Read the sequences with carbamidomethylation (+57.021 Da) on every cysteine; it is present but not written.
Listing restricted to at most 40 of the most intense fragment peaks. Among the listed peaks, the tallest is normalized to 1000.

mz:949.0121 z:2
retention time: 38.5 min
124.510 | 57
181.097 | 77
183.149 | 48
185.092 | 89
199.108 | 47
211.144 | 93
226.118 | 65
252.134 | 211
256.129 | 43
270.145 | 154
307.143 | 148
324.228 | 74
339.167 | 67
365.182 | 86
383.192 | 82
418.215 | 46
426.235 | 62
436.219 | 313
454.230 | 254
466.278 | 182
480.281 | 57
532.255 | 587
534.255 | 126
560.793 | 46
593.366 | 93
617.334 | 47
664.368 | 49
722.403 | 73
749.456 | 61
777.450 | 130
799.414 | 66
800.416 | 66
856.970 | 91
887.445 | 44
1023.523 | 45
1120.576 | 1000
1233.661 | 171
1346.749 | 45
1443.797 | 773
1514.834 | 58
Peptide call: PSPTAPILPSGPSTQPPPR
Probability correct: 90%
Mods: none
Formula: C85H137N23O26
Calculated monoisotopic mass: 1896.0105 Da
Precursor mass error: -0.5 ppm
Bonds covered: 8 of 18
Neutral mass: 1896.010 Da
Order not fixed by the main ion series: P1-S2, P3-T4, S10-Q15, P16-R19
Identified fragments: {"y4": 466.278, "y10": 1023.523, "y11": 1120.576, "y11++": 560.793, "y12": 1233.661, "y12++": 617.334, "y13": 1346.749, "y14": 1443.797, "y14++": 722.403, "y15": 1514.834, "y17++": 856.970, "b2": 185.092, "b4": 383.192, "b5": 454.230, "b7": 664.368, "b8": 777.450, "b4-H2O": 365.182, "b5-H2O": 436.219, "a5": 426.235, "a8": 749.456, "internal PT-H2O": 181.097, "internal PI-CO": 183.149, "internal PT": 199.108, "internal PI": 211.144, "internal QP": 226.118, "internal PTA-H2O": 252.134, "internal PTA": 270.145, "internal PIL": 324.228, "internal PSGP": 339.167, "internal PTAPI": 480.281, "internal PTAPIL": 593.366}

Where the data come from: The study's record names Homo sapiens and Mus musculus. The study profiles the proteome of exosomes and exomeres from cancer cell lines, tissue explants, plasma and other bodily fluids to find pan-exosome markers and cancer-specific exosomal protein biomarkers. Conditions of this sample: strain: AsPC-1 (pancreatic cancer cell line); material: exosomes from cell culture supernatant; extract: sequential ultracentrifugation, tryptic digest. Enzyme used for proteolysis: trypsin. The experiment used HCD for fragmentation.